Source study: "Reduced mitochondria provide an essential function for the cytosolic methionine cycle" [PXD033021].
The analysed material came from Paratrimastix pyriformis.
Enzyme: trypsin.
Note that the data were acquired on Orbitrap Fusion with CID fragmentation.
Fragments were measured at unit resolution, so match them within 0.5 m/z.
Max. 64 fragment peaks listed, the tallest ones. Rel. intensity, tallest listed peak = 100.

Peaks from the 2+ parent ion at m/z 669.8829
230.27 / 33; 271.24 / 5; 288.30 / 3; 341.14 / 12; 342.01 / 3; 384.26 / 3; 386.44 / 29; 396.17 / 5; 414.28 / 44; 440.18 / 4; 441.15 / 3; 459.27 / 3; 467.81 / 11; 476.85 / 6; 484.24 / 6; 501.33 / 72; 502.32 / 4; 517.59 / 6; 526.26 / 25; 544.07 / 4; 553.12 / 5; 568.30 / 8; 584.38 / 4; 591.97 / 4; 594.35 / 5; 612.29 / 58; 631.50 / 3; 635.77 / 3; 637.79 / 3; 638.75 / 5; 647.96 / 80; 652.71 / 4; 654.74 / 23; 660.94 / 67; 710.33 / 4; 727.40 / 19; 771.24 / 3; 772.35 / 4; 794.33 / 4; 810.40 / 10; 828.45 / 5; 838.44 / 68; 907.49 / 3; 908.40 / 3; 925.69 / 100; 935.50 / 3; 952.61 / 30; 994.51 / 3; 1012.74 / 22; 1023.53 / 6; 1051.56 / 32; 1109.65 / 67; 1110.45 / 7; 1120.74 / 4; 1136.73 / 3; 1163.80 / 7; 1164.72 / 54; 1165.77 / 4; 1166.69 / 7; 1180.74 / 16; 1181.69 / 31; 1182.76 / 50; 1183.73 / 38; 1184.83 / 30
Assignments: 271.24 = y2-NH3+; 288.30 = y2+; 386.44 = a2+; 396.17 = b2-H2O+; 414.28 = b2+; 484.24 = y4-NH3+; 501.33 = y4+; 502.32 = y4+ M+1; 584.38 = a4+; 594.35 = b4-H2O+; 612.29 = b4+; 660.94 = precursor-H2O++; 710.33 = y6-NH3+; 727.40 = y6+; 810.40 = y7-H2O+ or a6+; 828.45 = y7+; 838.44 = b6+; 907.49 = y8-H2O+; 925.69 = y8+; 935.50 = b7-NH3+; 952.61 = b7+; 994.51 = y9-H2O+; 1012.74 = y9+; 1051.56 = b8+; 1136.73 = a9+; 1164.72 = b9+; 1165.77 = b9+ M+1
Likeliest peptide: [TMT6plex]-PSPTPENVLR
Estimated probability: 0.99
Also possible: none
Precursor error: +0.5 ppm | Matched intensity: 56% | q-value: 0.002 | From protein: GMP phosphodiesterase delta subunit domain-containing protein (PAPYR_3883, A0ABQ8UPE2) | Protein positions: 35-44 | Species: Paratrimastix pyriformis | Measured neutral mass: 1337.751 Da